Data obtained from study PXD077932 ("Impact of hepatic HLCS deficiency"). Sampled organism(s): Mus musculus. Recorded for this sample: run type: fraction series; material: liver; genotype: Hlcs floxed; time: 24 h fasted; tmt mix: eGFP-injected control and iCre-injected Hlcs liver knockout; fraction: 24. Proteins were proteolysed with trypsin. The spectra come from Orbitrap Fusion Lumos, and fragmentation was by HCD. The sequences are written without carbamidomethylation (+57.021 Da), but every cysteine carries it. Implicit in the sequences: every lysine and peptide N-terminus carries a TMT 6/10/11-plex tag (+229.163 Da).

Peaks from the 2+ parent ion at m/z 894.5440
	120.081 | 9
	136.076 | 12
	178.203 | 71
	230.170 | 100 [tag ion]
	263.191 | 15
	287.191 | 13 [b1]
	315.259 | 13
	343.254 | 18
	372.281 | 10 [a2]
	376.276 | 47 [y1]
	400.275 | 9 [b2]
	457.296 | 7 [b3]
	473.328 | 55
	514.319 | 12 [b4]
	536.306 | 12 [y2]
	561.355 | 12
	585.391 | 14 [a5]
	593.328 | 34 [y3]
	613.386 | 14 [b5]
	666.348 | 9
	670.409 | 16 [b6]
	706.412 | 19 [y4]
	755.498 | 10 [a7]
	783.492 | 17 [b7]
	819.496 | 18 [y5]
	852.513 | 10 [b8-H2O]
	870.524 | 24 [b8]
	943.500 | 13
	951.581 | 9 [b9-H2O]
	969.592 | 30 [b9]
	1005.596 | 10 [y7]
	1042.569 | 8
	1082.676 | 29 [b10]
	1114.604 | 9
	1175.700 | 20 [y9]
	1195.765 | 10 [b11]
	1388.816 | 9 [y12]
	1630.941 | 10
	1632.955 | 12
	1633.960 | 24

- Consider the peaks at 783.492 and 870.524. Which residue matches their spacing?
  For a gap of 87.032, the match is serine (S), with residue mass 87.032.

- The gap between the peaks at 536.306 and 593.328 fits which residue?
  The two peaks differ by 57.022; this matches glycine (G), residue mass 57.021.

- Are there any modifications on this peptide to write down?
  No, none.

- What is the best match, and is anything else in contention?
  GLGGVGLSVIIGCK
Chance of being right: 99%

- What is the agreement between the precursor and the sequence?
  The expected m/z is 894.5445, making the error -0.6 ppm.

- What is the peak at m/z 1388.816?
  At m/z 1388.816: y12, corresponding to the last 12 residues (GGVGLSVIIGCK), charge 1+.

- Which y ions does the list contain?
  y1, y2, y3, y4, y5, y7, y9 and y12.